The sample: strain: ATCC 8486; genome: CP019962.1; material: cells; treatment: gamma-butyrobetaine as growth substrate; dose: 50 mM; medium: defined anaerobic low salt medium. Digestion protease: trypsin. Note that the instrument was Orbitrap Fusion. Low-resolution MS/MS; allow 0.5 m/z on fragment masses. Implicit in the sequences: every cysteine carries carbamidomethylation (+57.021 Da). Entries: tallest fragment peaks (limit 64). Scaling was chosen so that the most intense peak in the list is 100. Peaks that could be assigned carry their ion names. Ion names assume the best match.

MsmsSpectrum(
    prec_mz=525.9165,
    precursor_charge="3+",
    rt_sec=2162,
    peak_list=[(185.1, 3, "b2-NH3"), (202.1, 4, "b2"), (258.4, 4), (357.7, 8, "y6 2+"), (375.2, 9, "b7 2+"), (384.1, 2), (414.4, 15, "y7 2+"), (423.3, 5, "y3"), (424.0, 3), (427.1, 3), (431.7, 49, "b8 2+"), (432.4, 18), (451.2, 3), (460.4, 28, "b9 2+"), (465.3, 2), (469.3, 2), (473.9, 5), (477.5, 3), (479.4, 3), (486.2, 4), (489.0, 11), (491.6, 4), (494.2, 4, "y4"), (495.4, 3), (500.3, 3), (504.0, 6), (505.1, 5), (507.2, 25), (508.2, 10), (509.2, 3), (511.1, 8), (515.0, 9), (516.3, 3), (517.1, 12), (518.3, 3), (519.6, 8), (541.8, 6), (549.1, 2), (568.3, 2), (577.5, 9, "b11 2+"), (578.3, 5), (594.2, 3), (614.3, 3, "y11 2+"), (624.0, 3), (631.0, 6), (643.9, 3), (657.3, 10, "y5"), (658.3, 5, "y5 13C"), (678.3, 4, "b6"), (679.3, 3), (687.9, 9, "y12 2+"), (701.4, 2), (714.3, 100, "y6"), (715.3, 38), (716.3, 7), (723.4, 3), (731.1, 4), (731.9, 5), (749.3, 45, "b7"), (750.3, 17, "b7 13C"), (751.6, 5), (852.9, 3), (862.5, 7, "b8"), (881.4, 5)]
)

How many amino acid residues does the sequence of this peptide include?
Peptide length = 14 residues.

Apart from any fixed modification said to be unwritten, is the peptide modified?
Nope.

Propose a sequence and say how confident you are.
SNFAEEALGYAFEK
Certainty: 99%
Next best: n/a

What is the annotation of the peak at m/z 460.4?
m/z 460.4 is labelled b9 2+, which refers to the first 9 residues (SNFAEEALG), charge 2+.

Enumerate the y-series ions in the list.
y3, y4, y5, y6, y7, y11 and y12.